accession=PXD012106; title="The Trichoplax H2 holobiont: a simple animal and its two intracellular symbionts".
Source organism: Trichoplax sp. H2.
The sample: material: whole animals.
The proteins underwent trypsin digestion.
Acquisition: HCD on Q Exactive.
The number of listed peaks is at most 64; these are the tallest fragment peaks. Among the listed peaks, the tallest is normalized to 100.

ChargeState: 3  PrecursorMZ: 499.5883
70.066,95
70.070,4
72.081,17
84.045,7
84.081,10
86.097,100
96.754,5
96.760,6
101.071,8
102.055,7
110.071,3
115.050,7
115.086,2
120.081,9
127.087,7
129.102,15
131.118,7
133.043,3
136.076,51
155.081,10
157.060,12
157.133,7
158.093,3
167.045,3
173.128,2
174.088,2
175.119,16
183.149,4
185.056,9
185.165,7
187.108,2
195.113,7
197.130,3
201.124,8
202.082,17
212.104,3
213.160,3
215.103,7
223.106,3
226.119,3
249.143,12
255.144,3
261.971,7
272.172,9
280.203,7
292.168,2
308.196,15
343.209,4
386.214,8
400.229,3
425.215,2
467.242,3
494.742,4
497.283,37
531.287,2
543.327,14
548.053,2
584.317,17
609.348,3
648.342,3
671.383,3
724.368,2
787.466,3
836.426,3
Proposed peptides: {"SNPPIPGSYSPQPR": "99%"}
Share of listed intensity explained: 67%
Bond coverage: 7 of 13
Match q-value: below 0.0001
Measured neutral mass: 1495.743 Da
Peaks accounted for: [(86.10, "immonium L/I"), (70.07, "immonium P"), (136.08, "immonium Y"), (497.28, "y_4"), (202.08, "b_2"), (584.32, "y_5"), (175.12, "y_1"), (308.20, "PPI internal"), (249.14, "y_4(2+)"), (155.08, "PG internal"), (185.06, "b_2-17"), (272.17, "y_2"), (101.07, "immonium Q"), (84.05, "immonium Q-17"), (127.09, "PG-28 internal"), (195.11, "PP internal"), (494.74, "y_9(2+)"), (648.34, "y_12(2+)"), (212.10, "NP internal"), (255.14, "y_2-17"), (226.12, "PQ internal"), (158.09, "y_1-17"), (400.23, "y_3"), (174.09, "a_2")]